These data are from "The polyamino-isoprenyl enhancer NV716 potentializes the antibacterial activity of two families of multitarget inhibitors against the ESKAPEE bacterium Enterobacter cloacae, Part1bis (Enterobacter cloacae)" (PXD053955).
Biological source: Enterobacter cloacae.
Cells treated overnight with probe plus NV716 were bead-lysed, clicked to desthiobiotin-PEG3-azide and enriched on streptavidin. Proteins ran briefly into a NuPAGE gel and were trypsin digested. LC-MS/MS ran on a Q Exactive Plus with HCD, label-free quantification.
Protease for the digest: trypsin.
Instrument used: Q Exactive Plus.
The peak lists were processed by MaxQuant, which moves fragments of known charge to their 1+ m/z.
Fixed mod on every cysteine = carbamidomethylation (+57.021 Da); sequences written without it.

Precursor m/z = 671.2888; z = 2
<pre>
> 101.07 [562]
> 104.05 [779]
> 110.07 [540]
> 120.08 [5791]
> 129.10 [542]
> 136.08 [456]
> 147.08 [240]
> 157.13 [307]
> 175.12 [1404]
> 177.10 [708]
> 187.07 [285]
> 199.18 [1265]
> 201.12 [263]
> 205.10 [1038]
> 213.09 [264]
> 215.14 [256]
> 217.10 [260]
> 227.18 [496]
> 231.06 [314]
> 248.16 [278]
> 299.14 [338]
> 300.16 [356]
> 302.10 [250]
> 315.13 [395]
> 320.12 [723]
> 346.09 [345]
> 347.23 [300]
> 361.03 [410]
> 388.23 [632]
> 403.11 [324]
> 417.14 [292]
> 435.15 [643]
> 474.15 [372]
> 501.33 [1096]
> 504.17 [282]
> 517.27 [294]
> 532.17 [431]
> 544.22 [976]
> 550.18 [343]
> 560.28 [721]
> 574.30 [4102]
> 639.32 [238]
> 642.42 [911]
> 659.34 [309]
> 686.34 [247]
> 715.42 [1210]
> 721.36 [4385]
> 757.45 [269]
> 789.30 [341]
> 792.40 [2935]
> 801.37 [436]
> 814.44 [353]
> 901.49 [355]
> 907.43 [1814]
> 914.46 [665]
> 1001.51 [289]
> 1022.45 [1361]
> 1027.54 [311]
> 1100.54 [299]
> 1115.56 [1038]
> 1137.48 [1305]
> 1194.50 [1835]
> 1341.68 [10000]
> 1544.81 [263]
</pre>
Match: FGDDDAFGENVR (almost certain, 99%)
Modified residues: none | Formula: C57H80N16O22 | Backbone bonds with an ion: 10 of 11 | Measured neutral mass: 1340.563 Da | Order not shown by the fragments: N10-V11
Explained peaks: 120.08: F immonium | 175.12: y1 | 177.10: a2 | 187.07: internal DA | 205.10: b2 | 231.06: internal DD | 302.10: internal DDA | 320.12: b3 | 346.09: internal DDD | 388.23: y3 | 403.11: internal GDDD | 435.15: b4 | 517.27: y4 | 532.17: b5-H2O | 550.18: b5 | 574.30: y5 | 721.36: y6 | 792.40: y7 | 907.43: y8 | 1022.45: y9 | 1137.48: y10 | 1194.50: y11